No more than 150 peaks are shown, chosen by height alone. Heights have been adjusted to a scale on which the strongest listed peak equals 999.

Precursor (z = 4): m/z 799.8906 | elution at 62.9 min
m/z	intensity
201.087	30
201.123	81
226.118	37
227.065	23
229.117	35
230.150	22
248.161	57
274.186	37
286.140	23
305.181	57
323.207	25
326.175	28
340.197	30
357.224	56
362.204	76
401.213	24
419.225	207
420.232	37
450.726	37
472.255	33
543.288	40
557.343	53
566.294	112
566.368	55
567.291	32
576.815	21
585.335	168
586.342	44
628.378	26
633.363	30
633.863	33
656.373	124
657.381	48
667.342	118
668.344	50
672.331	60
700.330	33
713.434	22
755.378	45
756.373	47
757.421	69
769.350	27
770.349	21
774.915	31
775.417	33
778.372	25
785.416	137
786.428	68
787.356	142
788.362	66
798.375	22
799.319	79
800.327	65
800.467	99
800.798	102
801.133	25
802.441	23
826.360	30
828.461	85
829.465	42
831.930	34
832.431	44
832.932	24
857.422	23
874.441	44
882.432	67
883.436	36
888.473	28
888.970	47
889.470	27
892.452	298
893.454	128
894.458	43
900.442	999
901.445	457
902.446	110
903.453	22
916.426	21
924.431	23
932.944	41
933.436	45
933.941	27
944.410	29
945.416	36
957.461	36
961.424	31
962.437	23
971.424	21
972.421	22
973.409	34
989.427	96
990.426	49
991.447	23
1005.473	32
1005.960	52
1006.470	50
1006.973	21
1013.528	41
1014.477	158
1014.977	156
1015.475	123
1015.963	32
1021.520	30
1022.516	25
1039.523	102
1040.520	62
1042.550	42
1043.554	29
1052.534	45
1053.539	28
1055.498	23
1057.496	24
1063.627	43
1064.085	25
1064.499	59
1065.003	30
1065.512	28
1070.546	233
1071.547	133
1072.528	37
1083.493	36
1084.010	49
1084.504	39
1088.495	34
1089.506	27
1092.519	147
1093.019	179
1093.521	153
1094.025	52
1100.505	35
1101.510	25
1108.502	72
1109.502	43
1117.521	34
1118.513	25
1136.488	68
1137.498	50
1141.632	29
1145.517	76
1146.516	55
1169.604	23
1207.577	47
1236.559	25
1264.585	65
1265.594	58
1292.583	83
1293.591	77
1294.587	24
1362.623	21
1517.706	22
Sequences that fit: {"ISRVEAEDLGVYFC[Carbamidomethyl]SQSTH[Carbamidomethyl]VPPTFGGGTK": "65%"}
Peak assignments: 900.442 = b8, 901.445 = b8 iso1, 1070.546 = b10, 419.225 = y5, 1093.019 = y20(2+) iso1, 585.335 = b5, 1014.477 = y18(2+), 1014.977 = y18(2+) iso1, 1093.521 = y20(2+) iso2, 1092.519 = y20(2+), 785.416 = b7, 1071.547 = b10 iso1, 656.373 = b6, 1015.475 = y18(2+) iso2, 667.342 = y7, 566.294 = y6, 902.446 = b8 iso2, 201.123 = b2, 362.204 = y4, 757.421 = a7, 882.432 = b8-H2O, 305.181 = y3, 248.161 = y2, 357.224 = b3, 557.343 = a5, 1094.025 = y20(2+) iso3, 1005.960 = y18-NH3(2+), 668.344 = y7 iso1, 1006.470 = y18-NH3(2+) iso1, 1084.010 = y20-NH3(2+), 657.381 = b6 iso1, 1052.534 = b10-H2O, 586.342 = b5 iso1, 1042.550 = a10, 1013.528 = b9, 932.944 = y17(2+), 1084.504 = y20-NH3(2+) iso1, 420.232 = y5 iso1, 450.726 = b8(2+), 883.436 = b8-H2O iso1, 229.117 = internal VE, 472.255 = internal SRVE, 567.291 = y6 iso1, 340.197 = b3-NH3, 201.087 = internal EA, 1043.554 = a10 iso1, 1053.539 = b10-H2O iso1, 628.378 = a6, 401.213 = y5-H2O, 286.140 = internal DLG, 1055.498 = y19-NH3(2+), 924.431 = y17-NH3(2+), 230.150 = y2-H2O, 903.453 = b8 iso3, 1006.973 = y18-NH3(2+) iso2, 1362.623 = y25-NH3(2+)

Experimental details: Enzyme used for proteolysis: trypsin. How were the spectra acquired? On Q Exactive, using HCD.